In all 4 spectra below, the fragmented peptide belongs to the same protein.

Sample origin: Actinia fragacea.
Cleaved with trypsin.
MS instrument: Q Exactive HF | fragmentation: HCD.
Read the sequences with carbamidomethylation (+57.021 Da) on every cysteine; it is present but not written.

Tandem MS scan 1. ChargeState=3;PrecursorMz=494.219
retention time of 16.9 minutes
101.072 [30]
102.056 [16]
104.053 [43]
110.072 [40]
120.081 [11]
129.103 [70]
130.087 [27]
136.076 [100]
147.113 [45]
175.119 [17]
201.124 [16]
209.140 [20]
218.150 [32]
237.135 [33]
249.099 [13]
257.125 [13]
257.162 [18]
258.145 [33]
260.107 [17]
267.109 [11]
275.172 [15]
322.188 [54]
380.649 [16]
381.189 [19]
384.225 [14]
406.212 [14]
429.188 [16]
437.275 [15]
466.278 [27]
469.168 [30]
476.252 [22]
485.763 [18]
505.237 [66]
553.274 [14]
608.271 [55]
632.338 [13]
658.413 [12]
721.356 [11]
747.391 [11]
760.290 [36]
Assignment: YQHESDLDSMQK (prob. 99%)
Peak identities:
101.07,imm. Q
102.06,imm. E
104.05,imm. M
110.07,imm. H
129.10,y1-H2O
130.09,y1-NH3
136.08,imm. Y
147.11,y1
249.10,int HE-H2O
257.16,y2-H2O
258.15,y2-NH3
260.11,int MQ
267.11,int HE
275.17,y2
380.65,b6++
406.21,y3
429.19,b3
469.17,int HESD
608.27,y5
721.36,y6
760.29,b6

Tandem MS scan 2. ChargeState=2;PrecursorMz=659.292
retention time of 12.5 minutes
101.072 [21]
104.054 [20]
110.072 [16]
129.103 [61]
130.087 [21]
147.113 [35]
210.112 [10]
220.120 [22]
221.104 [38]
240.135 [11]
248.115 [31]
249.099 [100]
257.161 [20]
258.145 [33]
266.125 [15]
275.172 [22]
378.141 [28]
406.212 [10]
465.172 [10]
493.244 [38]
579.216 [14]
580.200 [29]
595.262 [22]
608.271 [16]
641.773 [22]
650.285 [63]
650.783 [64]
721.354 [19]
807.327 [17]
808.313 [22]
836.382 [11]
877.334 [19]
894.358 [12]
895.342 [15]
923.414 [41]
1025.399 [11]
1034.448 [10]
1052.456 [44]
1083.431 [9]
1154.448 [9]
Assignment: QHESDLDSMQK (prob. 99%)
Peak identities:
101.07,a1
104.05,imm. M
110.07,imm. H
129.10,y1-H2O
130.09,y1-NH3
147.11,y1
248.12,b2-H2O
249.10,b2-NH3
257.16,y2-H2O
258.15,y2-NH3
266.13,b2
275.17,y2
378.14,b3-NH3
406.21,y3
465.17,b4-NH3
493.24,y4
579.22,b5-H2O
580.20,b5-NH3
595.26,y10++
608.27,y5
650.29,precursor-H2O++
650.78,precursor-NH3++
721.35,y6
807.33,b7-H2O
808.31,b7-NH3
836.38,y7
894.36,b8-H2O
895.34,b8-NH3
923.41,y8
1025.40,b9-H2O
1034.45,y9-H2O
1052.46,y9
1154.45,b10-NH3

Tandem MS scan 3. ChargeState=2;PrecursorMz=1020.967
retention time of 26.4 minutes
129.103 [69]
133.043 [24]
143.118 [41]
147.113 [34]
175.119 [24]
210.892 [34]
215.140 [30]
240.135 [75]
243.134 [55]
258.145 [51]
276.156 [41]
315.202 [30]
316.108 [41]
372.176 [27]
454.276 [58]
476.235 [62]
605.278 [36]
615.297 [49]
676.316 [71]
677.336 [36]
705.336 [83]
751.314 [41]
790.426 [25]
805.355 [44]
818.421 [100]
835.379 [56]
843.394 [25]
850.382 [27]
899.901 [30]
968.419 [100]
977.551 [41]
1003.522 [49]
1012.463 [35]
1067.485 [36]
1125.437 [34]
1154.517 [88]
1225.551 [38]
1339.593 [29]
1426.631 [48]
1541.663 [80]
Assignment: LEEKDSNASVYEAEAEEK (prob. 99%)
Peak identities:
129.10,y1-H2O
147.11,y1
215.14,a2
243.13,b2
258.15,y2-H2O
276.16,y2
372.18,b3
476.24,y4
605.28,y5
615.30,b5
676.32,y6
805.36,y7
835.38,y15++
899.90,y16++
968.42,y8
1012.46,precursor-NH3++
1067.49,y9
1154.52,y10
1225.55,y11
1339.59,y12
1426.63,y13
1541.66,y14

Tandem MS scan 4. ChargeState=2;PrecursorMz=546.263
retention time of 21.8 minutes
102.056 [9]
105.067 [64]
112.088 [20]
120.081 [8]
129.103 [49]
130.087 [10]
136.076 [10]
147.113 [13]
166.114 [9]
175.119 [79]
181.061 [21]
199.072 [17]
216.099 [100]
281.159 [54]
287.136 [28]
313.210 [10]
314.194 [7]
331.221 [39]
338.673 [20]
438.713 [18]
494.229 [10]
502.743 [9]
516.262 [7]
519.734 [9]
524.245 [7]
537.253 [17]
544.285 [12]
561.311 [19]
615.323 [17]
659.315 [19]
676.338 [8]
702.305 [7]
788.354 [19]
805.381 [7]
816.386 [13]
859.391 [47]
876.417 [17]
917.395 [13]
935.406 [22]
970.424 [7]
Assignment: SQAEDTERR (prob. 90%)
Peak identities:
102.06,imm. E
112.09,imm. R-NH3
175.12,y1
199.07,b2-NH3
216.10,b2
281.16,y4++
287.14,b3
313.21,y2-H2O
314.19,y2-NH3
331.22,y2
338.67,y5++
438.71,y7++
494.23,y8-NH3++
502.74,y8++
537.25,precursor-H2O++
544.29,y4-NH3
561.31,y4
659.32,y5-NH3
676.34,y5
788.35,y6-NH3
805.38,y6
859.39,y7-NH3
876.42,y7
917.40,b8

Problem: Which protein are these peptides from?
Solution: Tropomyosin-2-like (LOC116295717, A0A6P8I3W1, Actinia tenebrosa).

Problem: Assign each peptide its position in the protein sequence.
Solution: YQHESDLDSMQK (45-56), QHESDLDSMQK (46-56), LEEKDSNASVYEAEAEEK (173-190), SQAEDTERR (203-211).

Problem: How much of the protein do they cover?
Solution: Sequence coverage is 15% (39 of 252 residues).